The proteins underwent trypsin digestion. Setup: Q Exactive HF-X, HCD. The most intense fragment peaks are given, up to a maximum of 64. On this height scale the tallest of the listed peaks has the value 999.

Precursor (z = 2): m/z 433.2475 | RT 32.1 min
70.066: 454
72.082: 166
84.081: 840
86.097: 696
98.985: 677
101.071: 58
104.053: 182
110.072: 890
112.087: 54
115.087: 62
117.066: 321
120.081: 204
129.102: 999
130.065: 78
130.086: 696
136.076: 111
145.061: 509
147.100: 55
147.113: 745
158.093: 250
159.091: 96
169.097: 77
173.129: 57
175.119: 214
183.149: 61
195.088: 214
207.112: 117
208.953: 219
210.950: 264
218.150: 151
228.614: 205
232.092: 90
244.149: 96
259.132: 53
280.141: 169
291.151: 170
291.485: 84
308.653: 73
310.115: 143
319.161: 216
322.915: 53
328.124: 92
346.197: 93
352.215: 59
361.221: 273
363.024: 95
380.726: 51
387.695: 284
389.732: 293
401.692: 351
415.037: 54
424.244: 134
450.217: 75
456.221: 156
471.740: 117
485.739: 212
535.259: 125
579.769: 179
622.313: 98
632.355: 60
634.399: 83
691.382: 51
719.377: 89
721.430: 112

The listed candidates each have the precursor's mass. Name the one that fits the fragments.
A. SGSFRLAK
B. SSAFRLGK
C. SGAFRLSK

A
How many b and y ions match? 10 for A, 3 for B and 7 for C.

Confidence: very high
Ions assigned: y1+ at 147.11, y2+ at 218.15, y5+ at 634.40, y6+ at 721.43, y6++ at 361.22, y7++ at 389.73, b2+ at 145.06, b3+ at 232.09, b5+ at 535.26, b7+ at 719.38, y1-H2O+ at 129.10, y1-NH3+ at 130.09, y6-H2O++ at 352.22, y7-H2O++ at 380.73, b5-H2O++ at 259.13, a2+ at 117.07, parent-H2O++ at 424.24, immonium K-NH3 at 84.08, immonium L/I at 86.10, immonium R-NH3 at 112.09, immonium F at 120.08